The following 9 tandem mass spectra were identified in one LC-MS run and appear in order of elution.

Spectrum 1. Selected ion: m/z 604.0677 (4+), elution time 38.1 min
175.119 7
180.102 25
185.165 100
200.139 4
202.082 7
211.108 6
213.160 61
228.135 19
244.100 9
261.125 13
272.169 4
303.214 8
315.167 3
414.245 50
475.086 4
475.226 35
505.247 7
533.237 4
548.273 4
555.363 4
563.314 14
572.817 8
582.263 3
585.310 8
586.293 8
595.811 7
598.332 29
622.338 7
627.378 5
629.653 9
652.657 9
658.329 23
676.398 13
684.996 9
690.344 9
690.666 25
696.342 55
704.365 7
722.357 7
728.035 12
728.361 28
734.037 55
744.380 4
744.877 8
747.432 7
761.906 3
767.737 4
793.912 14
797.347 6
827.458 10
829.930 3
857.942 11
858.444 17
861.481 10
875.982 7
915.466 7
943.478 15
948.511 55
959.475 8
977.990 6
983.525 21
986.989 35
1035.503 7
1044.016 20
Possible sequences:
1. LVINSGNGAVEDRKPSGLNGEASK at M+1 (good)
Peak assignments: 959.475 [y10]; 622.338 [y12^2]; 744.380 [y14^2]; 793.912 [y15^2]; 857.942 [y17^2]; 943.478 [y19^2]; 986.989 [y20^2]; 658.329 [y20^3]; 1044.016 [y21^2]; 696.342 [y21^3]; 734.037 [y22^3]; 213.160 [b2]; 977.990 [y20-H2O^2]; 1035.503 [y21-NH3^2]; 185.165 [a2]; 200.139 [IN-CO internal]; 202.082 [NS internal]; 228.135 [IN internal]; 315.167 [INS internal]; 744.877 [y14^2+i]; 858.444 [y17^2+i]

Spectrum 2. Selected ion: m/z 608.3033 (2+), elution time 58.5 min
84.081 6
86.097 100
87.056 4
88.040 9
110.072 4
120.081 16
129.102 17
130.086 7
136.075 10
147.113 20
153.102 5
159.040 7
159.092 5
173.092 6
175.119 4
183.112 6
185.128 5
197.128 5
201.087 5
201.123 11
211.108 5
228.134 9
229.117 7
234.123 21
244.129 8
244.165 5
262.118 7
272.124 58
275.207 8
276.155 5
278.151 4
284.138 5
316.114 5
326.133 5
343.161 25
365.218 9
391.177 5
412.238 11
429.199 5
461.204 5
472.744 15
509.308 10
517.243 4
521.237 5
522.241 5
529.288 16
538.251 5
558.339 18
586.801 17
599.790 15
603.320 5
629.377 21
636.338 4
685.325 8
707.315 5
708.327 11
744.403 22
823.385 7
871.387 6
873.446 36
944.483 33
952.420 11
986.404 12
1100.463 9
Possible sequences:
1. [Carbamyl]-DLAEDAPWKK (firm)
Peak assignments: 147.113 [y1]; 275.207 [y2]; 558.339 [y4]; 629.377 [y5]; 744.403 [y6]; 873.446 [y7]; 944.483 [y8]; 472.744 [y8^2]; 529.288 [y9^2]; 159.040 [b1]; 272.124 [b2]; 343.161 [b3]; 129.102 [y1-H2O]; 130.086 [y1-NH3]; 244.129 [a2]; 599.790 [precursor-NH3^2]; 173.092 [AE-CO internal]; 185.128 [LA internal]; 201.087 [AE internal]; 284.138 [PW internal]; 316.114 [AED internal]; 429.199 [LAED internal]; 84.081 [K-NH3 immonium]; 86.097 [L/I immonium]; 88.040 [D immonium]; 159.092 [W immonium]

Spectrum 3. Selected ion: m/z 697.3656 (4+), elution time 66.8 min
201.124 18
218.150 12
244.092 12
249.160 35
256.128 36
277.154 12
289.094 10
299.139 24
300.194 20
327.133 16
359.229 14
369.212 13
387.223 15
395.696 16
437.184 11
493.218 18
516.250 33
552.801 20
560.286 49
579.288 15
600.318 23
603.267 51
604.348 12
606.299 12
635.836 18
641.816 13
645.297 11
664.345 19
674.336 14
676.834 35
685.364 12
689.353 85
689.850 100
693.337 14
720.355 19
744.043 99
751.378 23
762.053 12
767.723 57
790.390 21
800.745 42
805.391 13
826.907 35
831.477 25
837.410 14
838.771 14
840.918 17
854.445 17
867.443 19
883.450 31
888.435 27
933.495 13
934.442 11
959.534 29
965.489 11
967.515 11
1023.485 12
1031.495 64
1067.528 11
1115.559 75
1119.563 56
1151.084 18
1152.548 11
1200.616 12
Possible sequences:
1. VSSIVAPGGALREGHGGPLPSGPSLTGC[Carbamidomethyl]R (good)
Peak assignments: 493.218 [y4]; 606.299 [y5]; 693.337 [y6]; 790.390 [y7]; 395.696 [y7^2]; 934.442 [y9]; 1031.495 [y10]; 516.250 [y10^2]; 1115.559 [y23^2]; 744.043 [y23^3]; 1151.084 [y24^2]; 767.723 [y24^3]; 1200.616 [y25^2]; 800.745 [y25^3]; 867.443 [y27^3]; 387.223 [b4]; 965.489 [y19-H2O^2]; 256.128 [b3-H2O]; 369.212 [b4-H2O]; 359.229 [a4]; 300.194 [SIV internal]

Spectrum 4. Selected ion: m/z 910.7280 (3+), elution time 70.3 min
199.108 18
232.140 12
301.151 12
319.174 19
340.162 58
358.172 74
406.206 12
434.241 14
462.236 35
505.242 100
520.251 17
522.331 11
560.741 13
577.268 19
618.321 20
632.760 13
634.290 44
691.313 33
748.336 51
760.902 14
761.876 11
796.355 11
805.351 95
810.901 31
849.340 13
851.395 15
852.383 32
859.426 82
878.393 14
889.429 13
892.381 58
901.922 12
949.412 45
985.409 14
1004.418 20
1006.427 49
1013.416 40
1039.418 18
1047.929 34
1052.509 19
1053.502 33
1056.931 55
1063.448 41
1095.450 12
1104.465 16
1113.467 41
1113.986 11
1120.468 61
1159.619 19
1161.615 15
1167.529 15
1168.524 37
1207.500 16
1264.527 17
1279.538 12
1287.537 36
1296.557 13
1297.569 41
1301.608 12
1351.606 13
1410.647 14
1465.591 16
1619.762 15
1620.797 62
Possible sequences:
1. [Carbamyl]-IGSGFLSGGGGTGSSGGSGSGGGGSGGGGGGGSSGR (firm)
Peak assignments: 232.140 [y2]; 319.174 [y3]; 406.206 [y4]; 520.251 [y6]; 577.268 [y7]; 634.290 [y8]; 691.313 [y9]; 748.336 [y10]; 805.351 [y11]; 892.381 [y12]; 949.412 [y13]; 1006.427 [y14]; 1063.448 [y15]; 1120.468 [y16]; 560.741 [y16^2]; 1207.500 [y17]; 1264.527 [y18]; 632.760 [y18^2]; 1465.591 [y21]; 1013.416 [y29^2]; 1056.931 [y30^2]; 1113.467 [y31^2]; 1287.537 [y35^2]; 301.151 [b3]; 358.172 [b4]; 505.242 [b5]; 618.321 [b6]; 1004.418 [y29-H2O^2]; 1047.929 [y30-H2O^2]; 1104.465 [y31-H2O^2]; 340.162 [b4-H2O]

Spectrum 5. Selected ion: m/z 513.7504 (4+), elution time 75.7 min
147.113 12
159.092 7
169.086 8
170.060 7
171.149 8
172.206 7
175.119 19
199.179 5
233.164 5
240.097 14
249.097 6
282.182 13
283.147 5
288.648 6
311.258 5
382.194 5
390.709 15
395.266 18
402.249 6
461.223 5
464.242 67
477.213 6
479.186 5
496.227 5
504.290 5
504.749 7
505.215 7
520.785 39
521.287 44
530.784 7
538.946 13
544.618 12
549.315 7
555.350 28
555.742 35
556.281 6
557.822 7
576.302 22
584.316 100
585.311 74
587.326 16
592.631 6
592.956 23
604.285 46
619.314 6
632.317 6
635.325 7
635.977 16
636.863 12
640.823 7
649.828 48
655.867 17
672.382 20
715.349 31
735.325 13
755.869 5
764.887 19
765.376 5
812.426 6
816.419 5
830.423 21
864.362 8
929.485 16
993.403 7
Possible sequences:
1. EQQHVMEELFQSSFRR at M+1 (good)
Peak assignments: 175.119 [y1]; 390.709 [y6^2]; 464.242 [y7^2]; 520.785 [y8^2]; 585.311 [y9^2]; 649.828 [y10^2]; 715.349 [y11^2]; 764.887 [y12^2]; 635.325 [y5-NH3]; 382.194 [y6-NH3^2]; 576.302 [y9-H2O^2]; 640.823 [y10-H2O^2]; 240.097 [b2-H2O]; 505.215 [b4-H2O]; 604.285 [b5-H2O]; 735.325 [b6-H2O]; 864.362 [b7-H2O]; 993.403 [b8-H2O]; 521.287 [y8^2+i]

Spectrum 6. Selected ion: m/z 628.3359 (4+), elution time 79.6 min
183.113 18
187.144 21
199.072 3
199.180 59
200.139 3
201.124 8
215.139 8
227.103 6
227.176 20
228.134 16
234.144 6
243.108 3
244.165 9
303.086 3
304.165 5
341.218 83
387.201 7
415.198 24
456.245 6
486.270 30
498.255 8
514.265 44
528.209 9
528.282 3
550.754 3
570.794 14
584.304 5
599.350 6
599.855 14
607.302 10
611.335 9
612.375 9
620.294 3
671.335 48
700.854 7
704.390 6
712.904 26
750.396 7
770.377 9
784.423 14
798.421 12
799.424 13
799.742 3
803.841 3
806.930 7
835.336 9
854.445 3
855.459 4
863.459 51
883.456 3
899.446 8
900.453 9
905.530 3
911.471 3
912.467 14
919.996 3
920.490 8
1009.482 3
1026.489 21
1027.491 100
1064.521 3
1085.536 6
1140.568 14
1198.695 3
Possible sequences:
1. LNLLAHSRPPVPEWDISQDPPK at M+1 (good)
Peak assignments: 244.165 [y2]; 456.245 [y4]; 584.304 [y5]; 671.335 [y6]; 784.423 [y7]; 899.446 [y8]; 228.134 [b2]; 341.218 [b3]; 905.530 [b8]; 1198.695 [b11]; 599.855 [b11^2]; 712.904 [b13^2]; 863.459 [b15^2]; 919.996 [b16^2]; 704.390 [b13-NH3^2]; 854.445 [b15-H2O^2]; 200.139 [a2]; 415.198 [WDI internal]; 528.209 [PEWD internal]; 900.453 [y8+i]; 920.490 [b16^2+i]

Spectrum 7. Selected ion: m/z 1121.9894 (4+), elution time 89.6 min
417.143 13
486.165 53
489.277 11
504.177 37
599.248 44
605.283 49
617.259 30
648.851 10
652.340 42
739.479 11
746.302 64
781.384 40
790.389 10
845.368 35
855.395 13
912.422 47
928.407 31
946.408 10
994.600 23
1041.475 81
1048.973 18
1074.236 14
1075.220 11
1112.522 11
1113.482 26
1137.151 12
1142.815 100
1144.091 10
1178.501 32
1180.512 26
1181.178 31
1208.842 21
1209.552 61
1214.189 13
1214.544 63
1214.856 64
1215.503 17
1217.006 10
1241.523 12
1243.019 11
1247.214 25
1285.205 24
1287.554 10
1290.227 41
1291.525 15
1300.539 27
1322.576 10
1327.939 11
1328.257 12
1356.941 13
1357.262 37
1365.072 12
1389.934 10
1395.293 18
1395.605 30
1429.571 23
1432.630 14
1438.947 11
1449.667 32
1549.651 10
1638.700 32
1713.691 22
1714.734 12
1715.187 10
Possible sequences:
1. [Acetyl]-MQDSLEVTLPSKQEEEDEEEEEEEKDQPAEMEYLNSR (firm)
Peak assignments: 489.277 [y4]; 652.340 [y5]; 781.384 [y6]; 912.422 [y7]; 1041.475 [y8]; 1112.522 [y9]; 1209.552 [y10]; 605.283 [y10^2]; 855.395 [y14^2]; 1048.973 [y17^2]; 1113.482 [y18^2]; 1713.691 [y28^2]; 1142.815 [y28^3]; 1180.512 [y29^3]; 1214.189 [y30^3]; 1247.214 [y31^3]; 1290.227 [y32^3]; 1327.939 [y33^3]; 1356.941 [y34^3]; 1395.293 [y35^3]; 417.143 [b3]; 504.177 [b4]; 617.259 [b5]; 746.302 [b6]; 845.368 [b7]; 946.408 [b8]; 1638.700 [b27^2]; 1291.525 [y21-NH3^2]; 486.165 [b4-H2O]; 599.248 [b5-H2O]; 928.407 [b8-H2O]

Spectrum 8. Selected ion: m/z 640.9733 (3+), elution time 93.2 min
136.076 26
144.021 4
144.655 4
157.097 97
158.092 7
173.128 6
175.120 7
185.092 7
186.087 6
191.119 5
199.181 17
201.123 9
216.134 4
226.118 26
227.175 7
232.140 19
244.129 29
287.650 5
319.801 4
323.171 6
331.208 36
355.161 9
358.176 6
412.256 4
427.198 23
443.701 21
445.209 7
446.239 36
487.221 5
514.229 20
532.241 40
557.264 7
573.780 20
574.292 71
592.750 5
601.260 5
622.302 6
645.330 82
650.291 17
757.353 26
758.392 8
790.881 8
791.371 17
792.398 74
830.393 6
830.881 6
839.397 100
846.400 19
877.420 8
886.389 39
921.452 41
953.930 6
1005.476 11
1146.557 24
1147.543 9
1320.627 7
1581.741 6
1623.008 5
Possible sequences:
1. [Carbamyl]-LSPPYSSPQEFAQDVGR (firm)
Peak assignments: 175.120 [y1]; 232.140 [y2]; 331.208 [y3]; 446.239 [y4]; 574.292 [y5]; 287.650 [y5^2]; 645.330 [y6]; 323.171 [y6^2]; 792.398 [y7]; 921.452 [y8]; 1146.557 [y10]; 573.780 [y10^2]; 1320.627 [y12]; 790.881 [y14^2]; 839.397 [y15^2]; 157.097 [b1]; 244.129 [b2]; 158.092 [y1-NH3]; 557.264 [y5-NH3]; 830.393 [y15-H2O^2]; 830.881 [y15-NH3^2]; 226.118 [b2-H2O]; 757.353 [b7-H2O]; 216.134 [a2]; 185.092 [SP internal]; 355.161 [PQE internal]; 358.176 [PPY internal]; 445.209 [SPPY internal]; 532.241 [PPYSS internal]; 136.076 [Y immonium]

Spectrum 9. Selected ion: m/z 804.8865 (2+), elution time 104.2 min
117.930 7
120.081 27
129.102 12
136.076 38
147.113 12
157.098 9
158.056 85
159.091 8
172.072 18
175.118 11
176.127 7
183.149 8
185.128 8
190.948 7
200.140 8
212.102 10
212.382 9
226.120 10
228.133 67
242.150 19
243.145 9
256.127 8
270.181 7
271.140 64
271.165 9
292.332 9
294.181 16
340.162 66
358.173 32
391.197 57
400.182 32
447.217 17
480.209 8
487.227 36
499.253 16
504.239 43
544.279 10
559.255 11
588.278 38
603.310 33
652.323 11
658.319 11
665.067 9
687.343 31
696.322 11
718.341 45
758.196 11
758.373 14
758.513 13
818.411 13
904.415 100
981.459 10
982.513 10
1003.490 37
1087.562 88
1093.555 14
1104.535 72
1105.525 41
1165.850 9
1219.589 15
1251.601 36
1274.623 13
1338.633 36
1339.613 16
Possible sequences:
1. [Carbamyl]-NISFTVWDVGGQDK (firm)
Peak assignments: 147.113 [y1]; 447.217 [y4]; 504.239 [y5]; 603.310 [y6]; 718.341 [y7]; 904.415 [y8]; 1003.490 [y9]; 1104.535 [y10]; 1251.601 [y11]; 1338.633 [y12]; 158.056 [b1]; 271.140 [b2]; 358.173 [b3]; 1105.525 [b9]; 1219.589 [b11]; 129.102 [y1-H2O]; 340.162 [b3-H2O]; 487.227 [b4-H2O]; 588.278 [b5-H2O]; 687.343 [b6-H2O]; 243.145 [a2]; 157.098 [VG internal]; 120.081 [F immonium]; 159.091 [W immonium]

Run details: The sample was sourced from Homo sapiens. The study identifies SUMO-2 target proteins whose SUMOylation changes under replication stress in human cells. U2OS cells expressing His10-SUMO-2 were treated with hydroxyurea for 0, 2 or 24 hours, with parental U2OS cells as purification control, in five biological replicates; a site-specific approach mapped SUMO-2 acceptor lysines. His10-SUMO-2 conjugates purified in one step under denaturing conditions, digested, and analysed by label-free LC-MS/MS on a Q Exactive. Sample details: strain: U2OS; treatment: hydroxyurea; time: 24 h; extract: His10-SUMO-2 conjugate purification (denaturing). The peptides result from digestion with trypsin. How were the ions fragmented? By HCD.